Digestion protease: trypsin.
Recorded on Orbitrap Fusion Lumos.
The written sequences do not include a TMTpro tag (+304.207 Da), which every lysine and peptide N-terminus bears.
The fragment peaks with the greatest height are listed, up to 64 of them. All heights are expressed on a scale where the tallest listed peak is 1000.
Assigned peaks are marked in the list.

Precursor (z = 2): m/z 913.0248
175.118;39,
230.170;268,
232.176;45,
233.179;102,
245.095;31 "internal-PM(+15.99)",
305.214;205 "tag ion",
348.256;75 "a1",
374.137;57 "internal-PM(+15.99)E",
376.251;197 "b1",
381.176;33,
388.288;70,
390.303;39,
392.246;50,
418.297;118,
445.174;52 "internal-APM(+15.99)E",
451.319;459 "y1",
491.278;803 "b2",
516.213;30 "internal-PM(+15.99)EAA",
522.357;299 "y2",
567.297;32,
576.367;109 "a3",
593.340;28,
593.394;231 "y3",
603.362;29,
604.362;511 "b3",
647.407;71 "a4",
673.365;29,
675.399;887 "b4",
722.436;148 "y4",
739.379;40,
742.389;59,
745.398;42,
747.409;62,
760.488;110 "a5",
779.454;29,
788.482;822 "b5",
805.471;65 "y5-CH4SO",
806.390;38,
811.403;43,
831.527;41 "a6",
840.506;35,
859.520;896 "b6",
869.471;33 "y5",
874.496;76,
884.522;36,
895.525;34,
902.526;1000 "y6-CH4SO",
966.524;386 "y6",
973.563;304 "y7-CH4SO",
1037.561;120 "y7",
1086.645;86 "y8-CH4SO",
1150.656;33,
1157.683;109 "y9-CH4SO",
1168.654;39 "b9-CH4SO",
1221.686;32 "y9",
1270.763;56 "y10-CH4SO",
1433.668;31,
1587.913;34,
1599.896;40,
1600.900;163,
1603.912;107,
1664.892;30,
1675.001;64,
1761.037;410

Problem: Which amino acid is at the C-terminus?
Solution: Lysine, written K.

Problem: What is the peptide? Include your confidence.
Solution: ADIALAPM(+15.99)EAAK
Estimated confidence: 0.98

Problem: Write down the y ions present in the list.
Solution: y1, y2, y3, y4, y5, y6, y7 and y9.